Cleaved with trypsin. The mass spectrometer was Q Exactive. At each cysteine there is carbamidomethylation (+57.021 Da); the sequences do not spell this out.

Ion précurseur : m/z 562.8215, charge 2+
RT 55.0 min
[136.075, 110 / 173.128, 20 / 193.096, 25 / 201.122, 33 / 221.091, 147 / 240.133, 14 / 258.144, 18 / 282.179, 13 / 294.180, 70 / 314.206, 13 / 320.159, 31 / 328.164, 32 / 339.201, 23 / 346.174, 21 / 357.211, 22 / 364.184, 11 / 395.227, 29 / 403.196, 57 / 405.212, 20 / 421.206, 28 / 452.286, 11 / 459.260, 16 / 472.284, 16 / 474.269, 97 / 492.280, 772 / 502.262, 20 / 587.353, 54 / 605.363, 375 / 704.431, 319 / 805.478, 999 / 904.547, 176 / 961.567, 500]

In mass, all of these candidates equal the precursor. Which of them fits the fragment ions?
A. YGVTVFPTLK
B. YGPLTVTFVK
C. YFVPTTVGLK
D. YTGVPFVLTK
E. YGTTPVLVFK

A, peptide YGVTVFPTLK. Series b and y, matched ions: 8 for A, 3 for B, 1 for C, 3 for D and 4 for E.

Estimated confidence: secure
Labelled peaks: 136.075 immonium Y, 173.128 int(VT-CO), 193.096 a2+, 201.122 int(VT), 221.091 b2+, 240.133 int(GVT-H2O), 258.144 int(GVT), 294.180 y5-H2O++, 320.159 b3+, 328.164 int(FPT-H2O), 346.174 int(FPT), 357.211 int(GVTV), 403.196 b4-H2O+, 421.206 b4+, 459.260 int(FPTL), 472.284 y9-H2O++, 502.262 b5-H2O+, 587.353 y5-H2O+, 605.363 y5+, 704.431 y6+, 805.478 y7+, 904.547 y8+, 961.567 y9+